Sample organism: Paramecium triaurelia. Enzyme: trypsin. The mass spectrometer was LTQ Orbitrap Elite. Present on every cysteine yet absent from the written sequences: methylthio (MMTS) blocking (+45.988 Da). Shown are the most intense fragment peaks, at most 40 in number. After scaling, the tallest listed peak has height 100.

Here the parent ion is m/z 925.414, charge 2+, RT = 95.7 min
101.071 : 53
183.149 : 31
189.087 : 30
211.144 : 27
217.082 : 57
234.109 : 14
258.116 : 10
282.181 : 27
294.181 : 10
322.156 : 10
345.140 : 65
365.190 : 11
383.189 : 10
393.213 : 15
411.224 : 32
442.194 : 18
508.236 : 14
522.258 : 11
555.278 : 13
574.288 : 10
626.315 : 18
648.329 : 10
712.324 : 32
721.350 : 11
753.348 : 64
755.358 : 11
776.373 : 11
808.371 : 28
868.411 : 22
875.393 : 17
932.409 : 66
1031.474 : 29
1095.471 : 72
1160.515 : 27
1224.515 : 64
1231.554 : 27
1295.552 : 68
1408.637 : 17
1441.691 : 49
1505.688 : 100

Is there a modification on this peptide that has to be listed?
Yes. Mods: oxidation on M14.

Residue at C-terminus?
The residue is arginine (R).

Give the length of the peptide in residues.
Its length is 15 residues.

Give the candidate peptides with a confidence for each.
- SEQPLAEYGYGFWM(ox)R, firm, 99%

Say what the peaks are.
* 1505.688 = y12
* 1095.471 = y8
* 1295.552 = y10
* 932.409 = y7
* 345.140 = b3
* 753.348 = y12++
* 1224.515 = y9
* 217.082 = b2
* 101.071 = immonium Q
* 1441.691 = y12-CH4SO
* 411.224 = int(PLAE)
* 712.324 = y5
* 183.149 = int(PL-CO)
* 189.087 = a2
* 1031.474 = y8-CH4SO
* 808.371 = y13-H2O++
* 211.144 = int(PL)
* 1160.515 = y9-CH4SO
* 1231.554 = y10-CH4SO
* 282.181 = int(PLA)
* 868.411 = y7-CH4SO
* 442.194 = b4
* 626.315 = b6
* 875.393 = y6
* 1408.637 = y11
* 508.236 = y3
* 555.278 = b5
* 755.358 = b7
* 721.350 = y12-CH4SO++
* 574.288 = int(PLAEY)
* 648.329 = y5-CH4SO
* 322.156 = y2